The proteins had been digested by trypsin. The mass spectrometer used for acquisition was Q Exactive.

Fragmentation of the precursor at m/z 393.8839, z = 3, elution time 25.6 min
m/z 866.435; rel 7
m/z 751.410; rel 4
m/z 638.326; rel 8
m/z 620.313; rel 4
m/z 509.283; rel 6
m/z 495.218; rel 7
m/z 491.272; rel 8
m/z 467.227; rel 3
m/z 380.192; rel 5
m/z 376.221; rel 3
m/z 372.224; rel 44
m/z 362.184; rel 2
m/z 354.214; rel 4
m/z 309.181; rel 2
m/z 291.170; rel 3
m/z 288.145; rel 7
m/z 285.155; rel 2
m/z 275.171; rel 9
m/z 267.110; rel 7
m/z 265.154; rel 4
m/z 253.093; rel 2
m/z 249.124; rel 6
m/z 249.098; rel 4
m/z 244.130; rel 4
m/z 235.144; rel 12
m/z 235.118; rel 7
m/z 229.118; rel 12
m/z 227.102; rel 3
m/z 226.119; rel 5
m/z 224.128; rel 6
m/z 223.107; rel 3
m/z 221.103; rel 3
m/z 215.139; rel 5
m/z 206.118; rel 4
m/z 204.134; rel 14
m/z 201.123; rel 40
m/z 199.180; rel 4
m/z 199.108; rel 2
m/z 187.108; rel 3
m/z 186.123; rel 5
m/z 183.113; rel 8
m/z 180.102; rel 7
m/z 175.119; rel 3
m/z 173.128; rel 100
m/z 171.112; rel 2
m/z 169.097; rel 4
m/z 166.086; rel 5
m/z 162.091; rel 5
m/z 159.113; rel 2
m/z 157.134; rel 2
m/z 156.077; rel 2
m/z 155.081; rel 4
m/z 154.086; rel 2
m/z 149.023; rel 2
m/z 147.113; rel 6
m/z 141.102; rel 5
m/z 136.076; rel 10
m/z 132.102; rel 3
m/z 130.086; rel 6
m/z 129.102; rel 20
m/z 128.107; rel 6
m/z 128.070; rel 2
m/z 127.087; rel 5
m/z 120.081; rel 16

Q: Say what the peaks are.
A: {"y1-H2O": 129.102, "y1-NH3": 130.086, "internal PA-CO": 141.102, "y1": 147.113, "internal PA": 169.097, "a2": 173.128, "b2-H2O": 183.113, "y2-H2O": 186.123, "y2-NH3": 187.108, "b2": 201.123, "y2": 204.134, "internal PAG": 226.119, "internal LD": 229.118, "internal HP": 235.118, "internal EH-H2O": 249.098, "internal EH": 267.110, "y3": 275.171, "y4-H2O": 354.214, "internal IEH-H2O": 362.184, "y4": 372.224, "internal IEH": 380.192, "internal DIEH": 495.218, "y5": 509.283, "y6-H2O": 620.313, "y6": 638.326, "y7": 751.410, "y8": 866.435}

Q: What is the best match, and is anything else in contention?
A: SLLDIEHPAGK
Probability correct: 99%

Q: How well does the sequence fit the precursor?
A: Referenced to the computed m/z of 393.8838, the error is +0.3 ppm.

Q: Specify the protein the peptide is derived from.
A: T-complex protein 1 subunit alpha (AA0117_g6471, A0A4Q4NFE5, Alternaria alternata), residues 72 to 82; the same sequence is also encoded elsewhere (other genes: 3).

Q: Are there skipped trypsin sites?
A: Count: 0.

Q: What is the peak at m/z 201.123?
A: Peak m/z 201.123 -> b2: the first 2 residues (SL), charge 1+.